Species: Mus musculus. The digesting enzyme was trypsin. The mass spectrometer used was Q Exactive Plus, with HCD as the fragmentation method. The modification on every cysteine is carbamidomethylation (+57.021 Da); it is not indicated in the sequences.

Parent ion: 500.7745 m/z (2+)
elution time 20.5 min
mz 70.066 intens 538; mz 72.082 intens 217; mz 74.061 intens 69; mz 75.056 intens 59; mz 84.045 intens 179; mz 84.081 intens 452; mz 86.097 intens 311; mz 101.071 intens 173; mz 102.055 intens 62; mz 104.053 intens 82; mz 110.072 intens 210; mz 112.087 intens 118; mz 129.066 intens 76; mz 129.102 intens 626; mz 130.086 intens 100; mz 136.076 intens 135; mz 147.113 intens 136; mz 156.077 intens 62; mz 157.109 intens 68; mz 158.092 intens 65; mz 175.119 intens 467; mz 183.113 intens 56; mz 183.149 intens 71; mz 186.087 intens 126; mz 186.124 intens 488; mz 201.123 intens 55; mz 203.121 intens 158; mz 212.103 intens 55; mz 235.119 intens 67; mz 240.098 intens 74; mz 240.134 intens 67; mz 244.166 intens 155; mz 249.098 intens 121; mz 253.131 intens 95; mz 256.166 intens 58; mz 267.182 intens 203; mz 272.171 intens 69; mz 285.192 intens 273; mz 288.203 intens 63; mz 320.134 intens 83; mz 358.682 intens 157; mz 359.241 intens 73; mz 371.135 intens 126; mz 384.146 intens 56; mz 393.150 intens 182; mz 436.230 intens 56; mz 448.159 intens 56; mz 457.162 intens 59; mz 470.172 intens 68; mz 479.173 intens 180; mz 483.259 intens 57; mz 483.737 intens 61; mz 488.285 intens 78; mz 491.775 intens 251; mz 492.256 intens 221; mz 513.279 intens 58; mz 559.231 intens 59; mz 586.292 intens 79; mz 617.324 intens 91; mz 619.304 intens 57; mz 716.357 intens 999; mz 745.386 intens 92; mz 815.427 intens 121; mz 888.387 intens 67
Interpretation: GKVPEESVR
Chance of being right: 99%
Mods: none
Calculated monoisotopic mass: 999.5349 Da
Backbone bonds with an ion: 4 of 8
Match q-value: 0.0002
Organism: Mus musculus
Interpreted peaks: 70.066 [imm. P], 72.082 [imm. V], 84.045 [imm. E-H2O], 84.081 [imm. K-NH3], 102.055 [imm. E], 112.087 [imm. R-NH3], 157.109 [y1-H2O], 158.092 [y1-NH3], 175.119 [y1], 183.113 [b4-NH3^2+], 186.124 [b2], 267.182 [b3-H2O], 285.192 [b3], 358.682 [y6^2+], 619.304 [y5], 716.357 [y6], 815.427 [y7]